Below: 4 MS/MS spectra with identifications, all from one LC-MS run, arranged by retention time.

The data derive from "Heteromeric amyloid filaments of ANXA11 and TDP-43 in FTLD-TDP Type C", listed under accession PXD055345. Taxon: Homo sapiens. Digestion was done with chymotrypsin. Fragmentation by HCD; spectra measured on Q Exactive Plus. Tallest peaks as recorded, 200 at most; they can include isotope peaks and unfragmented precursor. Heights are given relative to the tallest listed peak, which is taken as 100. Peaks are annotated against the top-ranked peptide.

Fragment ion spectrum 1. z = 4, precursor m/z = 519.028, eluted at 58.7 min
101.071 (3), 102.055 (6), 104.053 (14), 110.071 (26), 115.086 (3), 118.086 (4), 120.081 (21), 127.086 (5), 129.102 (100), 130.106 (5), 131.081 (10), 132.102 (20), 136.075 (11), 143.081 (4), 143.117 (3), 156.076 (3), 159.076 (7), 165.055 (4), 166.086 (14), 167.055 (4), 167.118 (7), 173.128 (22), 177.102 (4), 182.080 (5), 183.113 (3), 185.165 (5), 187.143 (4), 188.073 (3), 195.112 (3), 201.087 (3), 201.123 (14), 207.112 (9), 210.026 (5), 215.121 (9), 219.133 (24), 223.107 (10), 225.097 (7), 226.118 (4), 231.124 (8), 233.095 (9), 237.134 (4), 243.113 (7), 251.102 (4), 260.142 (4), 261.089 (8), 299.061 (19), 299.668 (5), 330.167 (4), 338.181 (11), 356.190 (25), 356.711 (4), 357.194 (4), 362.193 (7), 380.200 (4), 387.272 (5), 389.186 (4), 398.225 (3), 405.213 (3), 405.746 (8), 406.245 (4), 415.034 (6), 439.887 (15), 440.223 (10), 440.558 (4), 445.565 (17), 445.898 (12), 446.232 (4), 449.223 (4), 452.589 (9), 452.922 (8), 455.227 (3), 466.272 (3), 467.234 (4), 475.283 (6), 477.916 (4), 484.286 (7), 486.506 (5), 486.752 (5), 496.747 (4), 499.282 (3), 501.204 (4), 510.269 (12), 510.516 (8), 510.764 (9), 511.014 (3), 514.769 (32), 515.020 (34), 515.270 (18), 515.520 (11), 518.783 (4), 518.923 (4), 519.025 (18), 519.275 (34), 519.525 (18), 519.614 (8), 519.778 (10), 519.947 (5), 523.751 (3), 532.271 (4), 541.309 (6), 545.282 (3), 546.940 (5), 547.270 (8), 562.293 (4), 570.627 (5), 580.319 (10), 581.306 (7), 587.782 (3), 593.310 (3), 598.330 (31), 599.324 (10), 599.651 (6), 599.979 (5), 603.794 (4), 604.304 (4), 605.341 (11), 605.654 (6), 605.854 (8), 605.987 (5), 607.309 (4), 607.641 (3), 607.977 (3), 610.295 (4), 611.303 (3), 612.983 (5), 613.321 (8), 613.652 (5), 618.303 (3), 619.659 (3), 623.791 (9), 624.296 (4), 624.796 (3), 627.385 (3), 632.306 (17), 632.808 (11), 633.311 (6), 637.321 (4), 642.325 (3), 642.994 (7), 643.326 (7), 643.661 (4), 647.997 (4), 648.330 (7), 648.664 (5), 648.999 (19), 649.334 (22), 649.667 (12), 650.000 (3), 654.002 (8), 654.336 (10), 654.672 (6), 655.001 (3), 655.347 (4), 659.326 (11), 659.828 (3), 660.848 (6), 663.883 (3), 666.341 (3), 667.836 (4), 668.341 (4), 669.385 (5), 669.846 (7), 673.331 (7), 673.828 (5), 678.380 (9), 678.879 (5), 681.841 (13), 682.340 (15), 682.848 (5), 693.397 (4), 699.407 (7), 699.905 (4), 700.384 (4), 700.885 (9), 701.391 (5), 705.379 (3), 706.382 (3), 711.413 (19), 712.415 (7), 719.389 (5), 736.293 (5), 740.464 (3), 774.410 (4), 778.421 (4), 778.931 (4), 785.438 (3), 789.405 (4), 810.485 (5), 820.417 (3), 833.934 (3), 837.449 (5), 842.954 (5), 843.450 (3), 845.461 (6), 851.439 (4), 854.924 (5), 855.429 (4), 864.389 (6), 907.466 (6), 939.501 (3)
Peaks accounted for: 102.055 imm(E) | 104.053 imm(M) | 110.071 imm(H) | 132.102 y1 | 201.123 y2-H2O | 219.133 y2 | 243.113 b2-NH3 | 251.102 b4-NH3^2+ | 260.142 b2 | 299.668 y5^2+ | 338.181 y3-H2O | 356.190 y3 | 357.194 y3 isotope | 380.200 int(NKH) | 389.186 b3 | 405.746 y7^2+ | 406.245 y7^2+ isotope | 466.272 y4-H2O | 467.234 int(NKHS) | 484.286 y4 | 496.747 b8^2+ | 501.204 b4-NH3 | 514.769 p-NH3^4+ | 515.020 p-NH3^4+ isotope | 515.270 p-NH3^4+ 2nd isotope | 515.520 p-NH3^4+ 3rd isotope | 519.025 p^4+ | 519.275 p^4+ isotope | 519.525 p^4+ 2nd isotope | 519.778 p^4+ 3rd isotope | 523.751 b9-NH3^2+ | 532.271 b9^2+ | 541.309 y10^2+ | 580.319 y5-H2O | 581.306 y5-NH3 | 598.330 y5 | 605.341 y11^2+ | 623.791 b11-NH3^2+ | 624.296 b11-NH3^2+ isotope | 624.796 b11-NH3^2+ 2nd isotope | 632.306 b11^2+ | 632.808 b11^2+ isotope | 633.311 b11^2+ 2nd isotope | 647.997 b17^3+ | 648.330 b17^3+ isotope | 648.664 b17^3+ 2nd isotope | 648.999 y17^3+ | 649.334 y17^3+ isotope | 649.667 y17^3+ 2nd isotope | 650.000 y17^3+ 3rd isotope | 673.331 b12-NH3^2+ | 673.828 b12-NH3^2+ isotope | 681.841 b12^2+ | 682.340 b12^2+ isotope | 682.848 b12^2+ 2nd isotope | 693.397 y6-H2O | 711.413 y6 | 712.415 y6 isotope | 736.293 b6 | 778.421 y14^2+ | 810.485 y7 | 842.954 y15^2+ | 843.450 y15^2+ isotope | 864.389 b7 | 907.466 y16^2+
Suggested sequence: KMEESMKKAAEVLNKHSL 0.99

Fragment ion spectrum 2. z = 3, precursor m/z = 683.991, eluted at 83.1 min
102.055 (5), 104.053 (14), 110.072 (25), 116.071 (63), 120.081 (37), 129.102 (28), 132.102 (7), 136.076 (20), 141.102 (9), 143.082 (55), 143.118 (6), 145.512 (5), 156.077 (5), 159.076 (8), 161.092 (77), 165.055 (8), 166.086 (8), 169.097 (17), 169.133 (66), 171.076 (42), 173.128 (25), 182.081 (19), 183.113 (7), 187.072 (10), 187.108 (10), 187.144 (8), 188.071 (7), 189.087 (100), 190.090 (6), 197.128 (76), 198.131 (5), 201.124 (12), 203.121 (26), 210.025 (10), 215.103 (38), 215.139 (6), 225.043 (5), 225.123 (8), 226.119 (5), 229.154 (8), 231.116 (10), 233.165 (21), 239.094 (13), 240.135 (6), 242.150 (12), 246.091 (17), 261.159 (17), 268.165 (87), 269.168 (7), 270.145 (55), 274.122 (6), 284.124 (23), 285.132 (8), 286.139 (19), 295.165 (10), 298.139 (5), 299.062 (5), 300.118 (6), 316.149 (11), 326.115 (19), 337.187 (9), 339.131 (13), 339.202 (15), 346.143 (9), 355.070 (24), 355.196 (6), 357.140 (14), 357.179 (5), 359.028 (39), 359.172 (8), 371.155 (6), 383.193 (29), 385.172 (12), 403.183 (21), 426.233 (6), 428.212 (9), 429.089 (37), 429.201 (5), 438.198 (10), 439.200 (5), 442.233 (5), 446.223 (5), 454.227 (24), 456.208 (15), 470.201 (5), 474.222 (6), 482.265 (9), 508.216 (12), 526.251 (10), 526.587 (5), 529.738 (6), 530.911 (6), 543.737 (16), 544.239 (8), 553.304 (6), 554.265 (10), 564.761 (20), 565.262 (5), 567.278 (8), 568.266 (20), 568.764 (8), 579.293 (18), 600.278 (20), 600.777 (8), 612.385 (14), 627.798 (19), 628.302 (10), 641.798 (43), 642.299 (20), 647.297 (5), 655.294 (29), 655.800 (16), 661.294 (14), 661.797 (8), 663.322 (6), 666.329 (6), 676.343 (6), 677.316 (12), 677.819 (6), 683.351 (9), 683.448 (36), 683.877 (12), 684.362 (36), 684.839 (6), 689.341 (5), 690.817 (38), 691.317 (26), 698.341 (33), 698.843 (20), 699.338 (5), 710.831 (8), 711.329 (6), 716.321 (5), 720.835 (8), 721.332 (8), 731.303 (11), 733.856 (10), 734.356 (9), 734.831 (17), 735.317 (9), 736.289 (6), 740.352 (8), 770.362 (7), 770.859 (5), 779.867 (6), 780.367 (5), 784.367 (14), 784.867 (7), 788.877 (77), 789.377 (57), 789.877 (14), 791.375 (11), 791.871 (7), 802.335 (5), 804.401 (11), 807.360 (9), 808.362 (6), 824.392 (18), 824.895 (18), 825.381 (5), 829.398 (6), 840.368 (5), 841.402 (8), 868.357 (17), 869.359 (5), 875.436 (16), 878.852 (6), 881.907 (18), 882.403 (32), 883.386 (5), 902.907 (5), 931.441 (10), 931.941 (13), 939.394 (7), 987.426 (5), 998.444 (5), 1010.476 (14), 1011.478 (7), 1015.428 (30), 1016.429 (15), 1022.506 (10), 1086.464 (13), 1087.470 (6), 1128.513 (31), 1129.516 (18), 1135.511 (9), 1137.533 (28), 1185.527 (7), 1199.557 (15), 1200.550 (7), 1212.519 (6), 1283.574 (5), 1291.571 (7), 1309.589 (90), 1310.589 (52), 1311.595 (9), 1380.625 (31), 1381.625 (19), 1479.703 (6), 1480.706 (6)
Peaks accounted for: 104.053 imm(M) | 110.072 imm(H) | 120.081 imm(F) | 136.076 imm(Y) | 161.092 a2 | 171.076 b2-H2O | 182.081 y1 | 189.087 b2 | 190.090 b2 isotope | 268.165 int(APV) | 269.168 int(APV) isotope | 270.145 b3-H2O | 284.124 int(DAP) | 286.139 int(VDA) | 295.165 y2 | 298.139 int(TVD-H2O) | 300.118 int(PSD) | 316.149 int(TVD) | 339.202 int(APVA) | 355.196 int(VAPS) | 371.155 int(APSD) | 383.193 int(VDAP) | 385.172 b4-H2O | 403.183 b4 | 428.212 int(PSDK) | 442.233 y3 | 446.223 a5 | 456.208 b5-H2O | 474.222 b5 | 567.278 int(PVAPSD) | 579.293 y4 | 655.294 y11^2+ | 655.800 y11^2+ isotope | 690.817 y12^2+ | 691.317 y12^2+ isotope | 740.352 y13^2+ | 779.867 y14-H2O^2+ | 780.367 y14-H2O^2+ isotope | 788.877 y14^2+ | 789.377 y14^2+ isotope | 789.877 y14^2+ 2nd isotope | 824.392 y15^2+ | 824.895 y15^2+ isotope | 881.907 y16^2+ | 882.403 y16^2+ isotope | 931.441 y17^2+ | 931.941 y17^2+ isotope | 1010.476 y8 | 1011.478 y8 isotope | 1291.571 y11-H2O | 1309.589 y11 | 1310.589 y11 isotope | 1311.595 y11 2nd isotope | 1380.625 y12 | 1381.625 y12 isotope | 1479.703 y13 | 1480.706 y13 isotope
Suggested sequence: STVDAPVAPSDKGMDHFLY 0.99

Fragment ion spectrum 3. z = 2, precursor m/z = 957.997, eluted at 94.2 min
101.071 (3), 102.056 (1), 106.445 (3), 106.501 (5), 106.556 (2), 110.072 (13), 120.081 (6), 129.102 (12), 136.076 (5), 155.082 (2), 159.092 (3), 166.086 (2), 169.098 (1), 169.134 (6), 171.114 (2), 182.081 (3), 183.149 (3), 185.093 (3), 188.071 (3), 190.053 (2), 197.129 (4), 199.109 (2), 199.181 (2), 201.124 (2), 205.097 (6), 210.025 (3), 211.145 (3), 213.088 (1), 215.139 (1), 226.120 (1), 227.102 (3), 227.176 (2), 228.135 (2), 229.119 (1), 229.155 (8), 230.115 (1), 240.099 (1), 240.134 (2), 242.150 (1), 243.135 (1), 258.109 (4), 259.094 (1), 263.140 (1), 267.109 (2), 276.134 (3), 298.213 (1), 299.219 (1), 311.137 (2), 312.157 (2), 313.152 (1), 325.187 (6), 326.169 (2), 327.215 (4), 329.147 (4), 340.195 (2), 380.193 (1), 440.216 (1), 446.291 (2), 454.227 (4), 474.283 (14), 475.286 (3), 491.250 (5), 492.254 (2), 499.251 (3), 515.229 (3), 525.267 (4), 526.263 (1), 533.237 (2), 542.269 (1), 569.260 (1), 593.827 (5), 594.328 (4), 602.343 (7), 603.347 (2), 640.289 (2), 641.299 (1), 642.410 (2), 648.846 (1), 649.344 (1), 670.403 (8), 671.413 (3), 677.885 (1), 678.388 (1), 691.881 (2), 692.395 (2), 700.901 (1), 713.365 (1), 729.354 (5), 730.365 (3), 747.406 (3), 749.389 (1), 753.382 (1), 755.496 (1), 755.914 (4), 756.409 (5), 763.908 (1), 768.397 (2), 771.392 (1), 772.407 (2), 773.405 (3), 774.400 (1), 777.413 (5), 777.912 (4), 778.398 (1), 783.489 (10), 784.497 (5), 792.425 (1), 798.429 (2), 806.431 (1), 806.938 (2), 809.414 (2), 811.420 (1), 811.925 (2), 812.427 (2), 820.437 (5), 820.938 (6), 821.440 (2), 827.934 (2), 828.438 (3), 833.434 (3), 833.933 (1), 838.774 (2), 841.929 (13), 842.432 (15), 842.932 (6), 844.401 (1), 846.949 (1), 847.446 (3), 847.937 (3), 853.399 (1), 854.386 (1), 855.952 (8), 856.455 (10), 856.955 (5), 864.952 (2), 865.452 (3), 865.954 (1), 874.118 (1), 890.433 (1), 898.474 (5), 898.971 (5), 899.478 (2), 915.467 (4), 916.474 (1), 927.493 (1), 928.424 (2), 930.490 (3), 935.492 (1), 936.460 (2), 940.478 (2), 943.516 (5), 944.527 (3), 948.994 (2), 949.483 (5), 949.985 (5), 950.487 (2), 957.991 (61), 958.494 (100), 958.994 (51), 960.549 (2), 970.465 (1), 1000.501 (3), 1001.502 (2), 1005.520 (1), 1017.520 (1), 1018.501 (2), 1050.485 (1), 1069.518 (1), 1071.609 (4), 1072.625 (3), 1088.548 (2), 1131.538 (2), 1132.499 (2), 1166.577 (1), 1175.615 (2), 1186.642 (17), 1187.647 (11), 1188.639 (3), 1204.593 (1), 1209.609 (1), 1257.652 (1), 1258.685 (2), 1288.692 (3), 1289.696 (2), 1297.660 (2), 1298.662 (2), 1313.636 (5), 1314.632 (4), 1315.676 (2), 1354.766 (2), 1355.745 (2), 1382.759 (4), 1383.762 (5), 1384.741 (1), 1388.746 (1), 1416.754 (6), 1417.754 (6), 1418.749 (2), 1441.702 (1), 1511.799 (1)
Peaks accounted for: 101.071 imm(Q) | 102.056 imm(E) | 120.081 imm(F) | 159.092 imm(W) | 205.097 y1 | 276.134 y2 | 299.219 a3 | 311.137 int(QEA-H2O) | 312.157 int(DPV) | 325.187 int(PVQ) | 327.215 b3 | 329.147 int(QEA) | 440.216 int(DPVQ) | 454.227 int(PVQE) | 474.283 b4 | 475.286 b4 isotope | 515.229 y4-H2O | 525.267 int(PVQEA) | 533.237 y4 | 593.827 b10^2+ | 594.328 b10^2+ isotope | 642.410 a6 | 670.403 b6 | 691.881 b12^2+ | 713.365 int(PVLC[+57.0215]KD) | 729.354 y6 | 730.365 y6 isotope | 747.406 b13-NH3^2+ | 755.496 a7 | 755.914 b13^2+ | 783.489 b7 | 784.497 b7 isotope | 811.420 b14-H2O^2+ | 811.925 b14-NH3^2+ | 812.427 b14-NH3^2+ isotope | 820.437 b14^2+ | 820.938 b14^2+ isotope | 821.440 b14^2+ 2nd isotope | 842.432 y14-H2O^2+ | 842.932 y14-H2O^2+ isotope | 846.949 b15-H2O^2+ | 847.446 b15-NH3^2+ | 855.952 b15^2+ | 856.455 b15^2+ isotope | 856.955 b15^2+ 2nd isotope | 943.516 b8 | 944.527 b8 isotope | 948.994 p-H2O^2+ | 949.483 p-NH3^2+ | 949.985 p-NH3^2+ isotope | 950.487 p-NH3^2+ 2nd isotope | 1071.609 b9 | 1132.499 y9 | 1186.642 b10 | 1187.647 b10 isotope | 1354.766 a12 | 1382.759 b12 | 1383.762 b12 isotope | 1441.702 y12
Suggested sequence: RGIFPVLC[+57.0215]KDPVQEAW 0.99

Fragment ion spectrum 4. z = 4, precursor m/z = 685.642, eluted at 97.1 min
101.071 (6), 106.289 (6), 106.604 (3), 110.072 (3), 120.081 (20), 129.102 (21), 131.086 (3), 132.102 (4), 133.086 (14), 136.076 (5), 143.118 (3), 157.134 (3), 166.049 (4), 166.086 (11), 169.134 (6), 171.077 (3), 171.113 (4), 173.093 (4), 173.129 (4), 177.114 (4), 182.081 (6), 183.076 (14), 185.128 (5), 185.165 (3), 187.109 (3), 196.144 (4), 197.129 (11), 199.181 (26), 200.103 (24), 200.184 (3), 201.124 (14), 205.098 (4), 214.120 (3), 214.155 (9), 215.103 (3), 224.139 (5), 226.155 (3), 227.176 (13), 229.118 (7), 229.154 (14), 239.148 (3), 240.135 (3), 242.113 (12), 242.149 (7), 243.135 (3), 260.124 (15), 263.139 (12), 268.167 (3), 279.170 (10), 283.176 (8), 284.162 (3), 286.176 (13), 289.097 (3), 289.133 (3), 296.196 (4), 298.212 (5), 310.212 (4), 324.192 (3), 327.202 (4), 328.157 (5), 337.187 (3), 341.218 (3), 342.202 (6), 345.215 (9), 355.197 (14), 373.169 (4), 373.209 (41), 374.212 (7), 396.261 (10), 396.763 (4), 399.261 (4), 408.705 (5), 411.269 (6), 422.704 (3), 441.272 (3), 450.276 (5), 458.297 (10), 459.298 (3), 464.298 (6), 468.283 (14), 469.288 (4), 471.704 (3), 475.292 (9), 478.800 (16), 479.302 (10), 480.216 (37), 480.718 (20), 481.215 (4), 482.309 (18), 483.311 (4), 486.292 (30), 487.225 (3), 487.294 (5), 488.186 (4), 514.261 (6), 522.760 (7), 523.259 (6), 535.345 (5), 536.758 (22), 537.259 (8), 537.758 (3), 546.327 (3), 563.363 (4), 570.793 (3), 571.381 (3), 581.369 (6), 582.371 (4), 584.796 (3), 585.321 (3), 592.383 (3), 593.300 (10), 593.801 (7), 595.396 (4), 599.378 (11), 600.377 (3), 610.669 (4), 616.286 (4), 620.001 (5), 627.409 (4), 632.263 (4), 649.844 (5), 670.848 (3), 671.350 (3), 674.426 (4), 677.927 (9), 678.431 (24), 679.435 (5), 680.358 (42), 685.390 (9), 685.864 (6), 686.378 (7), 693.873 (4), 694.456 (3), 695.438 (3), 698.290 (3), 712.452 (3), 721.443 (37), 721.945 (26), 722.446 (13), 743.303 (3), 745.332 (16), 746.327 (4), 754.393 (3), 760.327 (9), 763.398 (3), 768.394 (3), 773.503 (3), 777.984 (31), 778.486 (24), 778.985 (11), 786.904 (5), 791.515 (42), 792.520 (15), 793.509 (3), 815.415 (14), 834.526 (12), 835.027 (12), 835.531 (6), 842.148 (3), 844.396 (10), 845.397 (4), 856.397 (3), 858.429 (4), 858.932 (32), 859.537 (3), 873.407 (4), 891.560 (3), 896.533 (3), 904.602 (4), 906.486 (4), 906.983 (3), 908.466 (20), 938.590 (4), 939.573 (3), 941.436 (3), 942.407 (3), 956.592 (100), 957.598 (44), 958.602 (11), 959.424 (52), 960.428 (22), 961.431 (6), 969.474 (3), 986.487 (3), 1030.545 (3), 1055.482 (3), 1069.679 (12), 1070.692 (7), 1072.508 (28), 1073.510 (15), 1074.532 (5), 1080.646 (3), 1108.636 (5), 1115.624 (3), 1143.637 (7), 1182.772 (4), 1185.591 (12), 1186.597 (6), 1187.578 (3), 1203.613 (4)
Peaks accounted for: 101.071 imm(Q) | 120.081 imm(F) | 157.134 int(AL-CO) | 166.086 y1 | 169.134 int(PV-CO) | 173.093 int(TA) | 173.129 int(IS-CO) | 183.076 b2-NH3 | 185.128 int(AL) | 187.109 int(VD-CO) | 197.129 int(PV) | 199.181 int(IL-CO) | 200.103 b2 | 200.184 int(IL-CO) isotope | 201.124 int(IS) | 215.103 int(VD) | 227.176 int(IL) | 229.118 int(EV) | 242.113 int(STA-H2O) | 260.124 int(STA) | 268.167 int(IPG) | 279.170 y2 | 283.176 int(PGK) | 286.176 int(TAL) | 289.097 int(QC[+57.0215]) | 289.133 int(C[+57.0215]K) | 298.212 int(ALI) | 310.212 int(PVL) | 342.202 int(DIL) | 373.169 b6^2+ | 373.209 int(ISTA) | 374.212 int(ISTA) isotope | 396.261 int(IPGK) | 399.261 int(TALI) | 411.269 int(PGKK) | 422.704 b7^2+ | 441.272 int(VDIL) | 471.704 b8-NH3^2+ | 475.292 y4 | 478.800 y9^2+ | 479.302 y9^2+ isotope | 480.216 b8^2+ | 480.718 b8^2+ isotope | 481.215 b8^2+ 2nd isotope | 482.309 int(PGKKA) | 483.311 int(PGKKA) isotope | 535.345 y10^2+ | 536.758 b9^2+ | 537.259 b9^2+ isotope | 537.758 b9^2+ 2nd isotope | 546.327 y5 | 593.300 b10^2+ | 593.801 b10^2+ isotope | 616.286 b5 | 649.844 b11^2+ | 674.426 y6 | 677.927 y13^2+ | 721.443 y14^2+ | 721.945 y14^2+ isotope | 722.446 y14^2+ 2nd isotope | 745.332 b6 | 777.984 y15^2+ | 778.486 y15^2+ isotope | 778.985 y15^2+ 2nd isotope | 834.526 y16^2+ | 835.027 y16^2+ isotope | 835.531 y16^2+ 2nd isotope | 844.396 b7 | 845.397 b7 isotope | 859.537 y8 | 939.573 y9-NH3 | 942.407 b8-NH3 | 956.592 y9 | 957.598 y9 isotope | 958.602 y9 2nd isotope | 959.424 b8 | 960.428 b8 isotope | 961.431 b8 2nd isotope | 1055.482 b9-NH3 | 1069.679 y10 | 1072.508 b9 | 1073.510 b9 isotope | 1185.591 b10 | 1186.597 b10 isotope
Suggested sequence: AQQC[+57.0215]KEVDILISTALIPGKKAPVLF 0.99